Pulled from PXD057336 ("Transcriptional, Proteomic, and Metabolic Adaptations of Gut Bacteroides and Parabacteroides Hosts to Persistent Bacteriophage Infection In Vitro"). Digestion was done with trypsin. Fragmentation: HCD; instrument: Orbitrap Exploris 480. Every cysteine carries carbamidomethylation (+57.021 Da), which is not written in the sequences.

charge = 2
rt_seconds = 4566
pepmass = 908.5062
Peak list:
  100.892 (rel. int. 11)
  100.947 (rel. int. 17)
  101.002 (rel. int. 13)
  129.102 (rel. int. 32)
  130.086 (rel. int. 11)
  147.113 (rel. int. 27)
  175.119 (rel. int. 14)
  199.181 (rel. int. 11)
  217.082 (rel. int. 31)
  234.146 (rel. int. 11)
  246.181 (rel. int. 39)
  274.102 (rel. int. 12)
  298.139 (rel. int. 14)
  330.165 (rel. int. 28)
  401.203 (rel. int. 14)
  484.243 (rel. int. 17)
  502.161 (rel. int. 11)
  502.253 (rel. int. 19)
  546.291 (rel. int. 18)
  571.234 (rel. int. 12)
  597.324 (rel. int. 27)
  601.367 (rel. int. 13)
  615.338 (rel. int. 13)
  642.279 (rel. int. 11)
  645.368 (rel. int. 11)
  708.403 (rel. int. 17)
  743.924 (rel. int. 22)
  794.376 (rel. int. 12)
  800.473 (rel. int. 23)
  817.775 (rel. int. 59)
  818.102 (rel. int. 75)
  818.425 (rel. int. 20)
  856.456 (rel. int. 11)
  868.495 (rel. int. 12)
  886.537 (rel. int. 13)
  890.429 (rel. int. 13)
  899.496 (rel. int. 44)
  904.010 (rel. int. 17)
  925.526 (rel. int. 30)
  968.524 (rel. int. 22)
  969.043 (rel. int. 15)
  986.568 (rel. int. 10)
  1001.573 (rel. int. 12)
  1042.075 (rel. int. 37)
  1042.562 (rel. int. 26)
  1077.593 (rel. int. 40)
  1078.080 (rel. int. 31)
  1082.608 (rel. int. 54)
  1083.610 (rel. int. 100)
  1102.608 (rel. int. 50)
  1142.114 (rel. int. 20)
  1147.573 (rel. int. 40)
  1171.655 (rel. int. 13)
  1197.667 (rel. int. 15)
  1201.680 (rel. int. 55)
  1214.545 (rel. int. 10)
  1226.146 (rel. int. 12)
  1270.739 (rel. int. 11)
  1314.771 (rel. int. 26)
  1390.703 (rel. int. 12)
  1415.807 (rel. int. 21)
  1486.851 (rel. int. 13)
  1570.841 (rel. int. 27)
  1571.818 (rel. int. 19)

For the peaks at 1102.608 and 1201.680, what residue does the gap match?
Subtraction gives 99.072, which matches the residue mass of valine (V) (99.068).

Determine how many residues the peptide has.
17 amino acid residues.

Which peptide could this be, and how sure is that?
SEIATLVTDKIVNADVK (confidence 0.99)

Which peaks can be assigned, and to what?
{"129.102": "y1-H2O", "130.086": "y1-NH3", "147.113": "y1", "217.082": "b2", "246.181": "y2", "330.165": "b3", "401.203": "b4", "484.243": "b5-H2O", "502.253": "b5", "546.291": "y5", "597.324": "b6-H2O", "615.338": "b6", "645.368": "y6", "708.403": "y13²⁺", "743.924": "y14²⁺", "800.473": "y15²⁺", "886.537": "y8", "899.496": "precursor-H2O²⁺", "1001.573": "y9", "1102.608": "y10", "1171.655": "b11", "1201.680": "y11", "1270.739": "b12", "1314.771": "y12", "1415.807": "y13", "1486.851": "y14", "1570.841": "b15"}

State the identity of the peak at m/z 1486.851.
m/z 1486.851 is identified as y14, representing the last 14 residues (ATLVTDKIVNADVK), charge 1+.

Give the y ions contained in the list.
y1, y2, y5, y6, y8, y9, y10, y11, y12, y13, y14 and y15.

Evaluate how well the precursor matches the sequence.
Referenced to the computed m/z of 908.5067, the error is -0.6 ppm.